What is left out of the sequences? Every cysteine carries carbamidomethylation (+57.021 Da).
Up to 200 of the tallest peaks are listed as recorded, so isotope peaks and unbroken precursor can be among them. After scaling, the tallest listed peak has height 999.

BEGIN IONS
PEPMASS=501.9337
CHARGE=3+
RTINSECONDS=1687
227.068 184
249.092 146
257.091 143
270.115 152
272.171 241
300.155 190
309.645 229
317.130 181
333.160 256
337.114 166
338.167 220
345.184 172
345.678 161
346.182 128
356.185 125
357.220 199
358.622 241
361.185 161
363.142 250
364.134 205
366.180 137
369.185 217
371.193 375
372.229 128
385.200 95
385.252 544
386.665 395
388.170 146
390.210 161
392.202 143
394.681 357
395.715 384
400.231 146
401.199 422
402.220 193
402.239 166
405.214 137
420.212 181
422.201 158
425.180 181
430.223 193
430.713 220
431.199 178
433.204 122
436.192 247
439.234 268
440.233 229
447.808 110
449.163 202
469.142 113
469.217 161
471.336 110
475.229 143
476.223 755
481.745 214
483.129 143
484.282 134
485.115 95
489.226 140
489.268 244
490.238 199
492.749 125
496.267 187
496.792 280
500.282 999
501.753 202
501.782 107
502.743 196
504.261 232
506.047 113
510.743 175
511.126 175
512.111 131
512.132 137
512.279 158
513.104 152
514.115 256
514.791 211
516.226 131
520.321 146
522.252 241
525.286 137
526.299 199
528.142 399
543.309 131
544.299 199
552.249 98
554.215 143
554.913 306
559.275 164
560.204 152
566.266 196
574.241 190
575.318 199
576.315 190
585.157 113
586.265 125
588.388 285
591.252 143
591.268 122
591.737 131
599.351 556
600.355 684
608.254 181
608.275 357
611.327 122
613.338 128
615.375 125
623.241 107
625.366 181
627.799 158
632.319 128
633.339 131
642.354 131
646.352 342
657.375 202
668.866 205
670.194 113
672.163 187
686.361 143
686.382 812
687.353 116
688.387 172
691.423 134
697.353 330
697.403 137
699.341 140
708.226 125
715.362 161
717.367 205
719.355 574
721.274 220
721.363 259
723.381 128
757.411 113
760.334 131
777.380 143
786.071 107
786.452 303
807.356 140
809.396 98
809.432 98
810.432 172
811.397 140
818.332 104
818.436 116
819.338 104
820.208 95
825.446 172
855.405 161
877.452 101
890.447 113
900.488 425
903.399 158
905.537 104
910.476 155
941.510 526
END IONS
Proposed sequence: [-18.0106]-EHNLKDVSVDIPR - 0.50 or none of these - 0.50
Measured neutral mass: 1502.779 Da
Annotated peaks: 500.28: y4, 686.38: y6, 476.22: b4, 719.36: b6, 599.35: y5, 385.25: y3, 900.49: y8, 401.20: b7-NH3 2+, 363.14: b3, 272.17: y2, 514.79: y9 2+, 496.27: precursor-NH3 3+

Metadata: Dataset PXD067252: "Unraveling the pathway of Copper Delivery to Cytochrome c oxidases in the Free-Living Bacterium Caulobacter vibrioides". Sample origin: Caulobacter vibrioides NA1000. Protease: trypsin. MS instrument: timsTOF Pro.